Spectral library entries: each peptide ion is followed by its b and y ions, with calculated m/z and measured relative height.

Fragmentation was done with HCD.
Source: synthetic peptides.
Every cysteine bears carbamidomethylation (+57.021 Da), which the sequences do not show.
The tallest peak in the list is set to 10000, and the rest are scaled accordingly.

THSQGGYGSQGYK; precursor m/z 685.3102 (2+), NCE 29
147.113 [400](y1) 239.114 [10000](b2) 326.146 [1700](b3) 367.198 [1000](y3)
495.256 [400](y4) 511.226 [300](b5) 634.786 [2900](y12^2) 639.310 [1000](y6)
802.373 [300](y7) 859.394 [500](y8) 875.364 [400](b9) 916.416 [3000](y9)
1044.474 [1600](y10) 1060.444 [1000](b11) 1131.506 [9902](y11)

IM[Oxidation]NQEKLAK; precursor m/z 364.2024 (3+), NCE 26
147.113 [2600](y1) 218.150 [1899](y2) 230.168 [100](y4^2) 261.127 [600](b2)
331.234 [1899](y3) 358.719 [300](y6^2) 375.170 [200](b3) 415.740 [2800](y7^2)
437.229 [200](b7^2) 459.329 [900](y4) 489.258 [10000](y8^2) 503.228 [300](b4)
588.372 [1400](y5) 632.271 [400](b5) 716.430 [1200](y6) 760.366 [600](b6)
830.473 [700](y7)

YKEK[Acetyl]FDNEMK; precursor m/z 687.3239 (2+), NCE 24
147.113 [1700](y1) 278.153 [2800](y2) 292.166 [4500](b2) 407.196 [200](y3)
421.208 [1500](b3) 521.239 [2400](y4) 541.745 [200](y8^2) 548.751 [700](b8^2)
591.314 [1400](b4) 605.792 [4700](y9^2) 614.271 [200](b9^2) 636.266 [1600](y5)
738.382 [600](b5) 783.334 [3101](y6) 853.409 [1500](b6) 953.440 [3201](y7)
967.452 [200](b7) 1082.482 [10000](y8) 1096.495 [2700](b8) 1210.577 [200](y9)
1227.535 [1899](b9)

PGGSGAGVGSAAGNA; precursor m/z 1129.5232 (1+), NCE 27
212.103 [200](b3) 261.119 [200](y3) 299.135 [800](b4) 332.156 [400](y4)
356.156 [500](b5) 403.194 [400](y5) 427.194 [2100](b6) 484.215 [1801](b7)
490.226 [300](y6) 547.247 [1801](y7) 583.283 [10000](b8) 640.305 [2100](b9)
646.315 [1300](y8) 703.337 [3899](y9) 727.337 [2300](b10) 774.374 [900](y10)
798.374 [4199](b11) 831.396 [1200](y11) 869.411 [6401](b12) 918.428 [600](y12)
926.433 [1600](b13) 975.449 [1500](y13) 1032.470 [800](y14) 1040.476 [4299](b14)

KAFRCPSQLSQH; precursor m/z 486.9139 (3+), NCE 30
156.077 [10000](y1) 200.139 [317](b2) 284.135 [476](y2) 332.173 [317](b5^2)
371.167 [1587](y3) 398.701 [317](y7^2) 424.216 [793](b7^2) 484.251 [1428](y4)
488.245 [1270](b8^2) 544.787 [952](b9^2) 556.767 [476](y9^2) 588.303 [1270](b10^2)
612.310 [476](y5) 630.301 [4919](y10^2) 652.332 [1428](b11^2) 663.340 [159](b5)
665.820 [10000](y11^2) 699.342 [159](y6) 796.395 [159](y7)

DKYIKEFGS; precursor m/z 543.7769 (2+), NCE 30
106.050 [3799](y1) 163.071 [1600](y2) 244.129 [5498](b2) 310.140 [1100](y3)
407.193 [4099](b3) 439.182 [600](y4) 462.745 [700](b7^2) 486.263 [3401](y8^2)
491.256 [1700](b8^2) 520.277 [2100](b4) 567.277 [6201](y5) 648.372 [400](b5)
680.361 [7202](y6) 777.414 [600](b6) 843.425 [10000](y7) 924.483 [800](b7)
981.504 [600](b8)

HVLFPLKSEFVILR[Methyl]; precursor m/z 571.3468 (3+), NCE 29
189.135 [800](y1) 237.135 [5298](b2) 297.674 [500](b5^2) 302.219 [500](y2)
350.219 [1300](b3) 415.303 [1500](y3) 461.779 [600](b8^2) 497.287 [4600](b4)
503.308 [2200](y8^2) 514.371 [2100](y4) 526.300 [700](b9^2) 594.340 [200](b5)
599.835 [200](b10^2) 608.377 [8398](y10^2) 649.369 [200](b11^2) 661.440 [3999](y5)
681.911 [3301](y11^2) 707.424 [4099](b6) 738.453 [4700](y12^2) 787.987 [2700](y13^2)
790.482 [2700](y6) 835.519 [600](b7) 877.514 [10000](y7) 1005.609 [2400](y8)
1118.693 [500](y9) 1215.746 [1200](y10)

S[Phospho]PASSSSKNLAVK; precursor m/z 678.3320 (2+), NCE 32
147.113 [2300](y1) 246.181 [1700](y2) 265.058 [1000](b2) 317.218 [900](y3)
336.096 [1600](b3) 423.128 [300](b4) 423.756 [100](y8^2) 430.302 [400](y4)
467.272 [400](y9^2) 510.788 [2300](y10^2) 544.345 [700](y5) 546.306 [2000](y11^2)
594.833 [5298](y12^2) 672.440 [400](y6) 759.472 [900](y7) 846.504 [1500](y8)
926.362 [100](b9) 933.536 [2300](y9) 1020.568 [10000](y10) 1039.446 [100](b10)
1091.605 [1100](y11) 1110.483 [300](b11) 1209.551 [100](b12)

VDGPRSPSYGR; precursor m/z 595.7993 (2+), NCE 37
175.119 [1200](y1) 232.140 [200](y2) 395.204 [100](y3) 460.241 [300](y8^2)
480.233 [1200](b9^2) 482.236 [200](y4) 488.752 [10000](y9^2) 525.278 [200](b5)
579.289 [1700](y5) 612.310 [100](b6) 666.321 [1700](y6) 796.395 [300](b8)
959.458 [700](b9) 1016.480 [200](b10)

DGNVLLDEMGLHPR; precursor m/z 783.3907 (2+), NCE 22
175.119 [1000](y1) 272.172 [9302](y2) 287.099 [4800](b3) 386.167 [5298](b4)
409.231 [6099](y3) 499.251 [4299](b5) 522.315 [500](y4) 579.336 [3301](y5)
590.811 [3000](y10^2) 612.335 [2700](b6) 640.345 [2200](y11^2) 697.366 [1200](y12^2)
710.377 [3000](y6) 725.877 [6099](y13^2) 727.362 [1801](b7) 839.419 [5000](y7)
856.405 [1100](b8) 954.446 [8701](y8) 987.445 [500](b9) 1044.467 [1300](b10)
1067.530 [10000](y9) 1157.551 [1600](b11) 1180.614 [7598](y10) 1279.683 [600](y11)
1294.610 [5400](b12)

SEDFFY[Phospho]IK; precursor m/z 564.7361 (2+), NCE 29
147.113 [400](y1) 217.082 [4700](b2) 260.197 [700](y2) 332.109 [3000](b3)
399.185 [200](y5^2) 479.177 [200](b4) 503.227 [2400](y3) 521.220 [100](y7^2)
650.295 [4800](y4) 797.363 [3899](y5) 912.390 [10000](y6) 1041.433 [100](y7)

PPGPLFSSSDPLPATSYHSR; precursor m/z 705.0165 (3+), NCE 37
175.119 [900](y1) 252.134 [400](b3) 262.151 [400](y2) 349.187 [100](b4)
375.680 [200](y6^2) 399.210 [600](y3) 411.199 [200](y7^2) 459.725 [1400](y8^2)
462.271 [1200](b5) 562.273 [800](y4) 609.340 [1600](b6) 649.305 [1400](y5)
696.372 [600](b7) 750.353 [2900](y6) 783.404 [400](b8) 821.390 [2400](y7)
870.436 [1000](b9) 918.443 [10000](y8) 985.463 [8701](b10) 1031.527 [100](y9)
1128.580 [100](y10) 1195.599 [500](b12)